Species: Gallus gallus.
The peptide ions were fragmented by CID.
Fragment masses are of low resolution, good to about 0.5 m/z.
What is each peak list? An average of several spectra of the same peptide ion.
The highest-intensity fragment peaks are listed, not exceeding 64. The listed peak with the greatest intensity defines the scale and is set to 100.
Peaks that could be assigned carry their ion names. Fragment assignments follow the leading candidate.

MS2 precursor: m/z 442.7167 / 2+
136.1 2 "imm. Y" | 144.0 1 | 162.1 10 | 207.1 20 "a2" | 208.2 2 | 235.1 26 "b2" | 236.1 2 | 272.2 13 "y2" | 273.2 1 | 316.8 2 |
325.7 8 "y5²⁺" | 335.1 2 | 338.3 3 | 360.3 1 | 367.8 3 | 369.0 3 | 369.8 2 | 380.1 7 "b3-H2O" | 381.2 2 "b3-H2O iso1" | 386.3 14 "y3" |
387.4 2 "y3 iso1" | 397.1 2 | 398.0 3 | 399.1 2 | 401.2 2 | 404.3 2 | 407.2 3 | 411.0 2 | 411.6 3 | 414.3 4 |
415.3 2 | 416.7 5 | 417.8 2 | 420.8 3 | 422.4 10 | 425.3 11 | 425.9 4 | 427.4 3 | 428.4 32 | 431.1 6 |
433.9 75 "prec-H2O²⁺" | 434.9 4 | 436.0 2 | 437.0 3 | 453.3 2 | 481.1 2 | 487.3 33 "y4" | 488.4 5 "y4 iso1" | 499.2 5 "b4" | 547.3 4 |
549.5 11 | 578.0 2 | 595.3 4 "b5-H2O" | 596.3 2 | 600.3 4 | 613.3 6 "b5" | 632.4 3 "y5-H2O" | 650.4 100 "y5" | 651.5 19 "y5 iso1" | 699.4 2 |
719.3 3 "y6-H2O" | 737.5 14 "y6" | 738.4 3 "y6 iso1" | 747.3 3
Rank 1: FSYTNPR
Chance of being right: 0.98
Chemical formula: C40H57N11O12
Calculated monoisotopic mass: 883.4188 Da
Matched intensity: 68%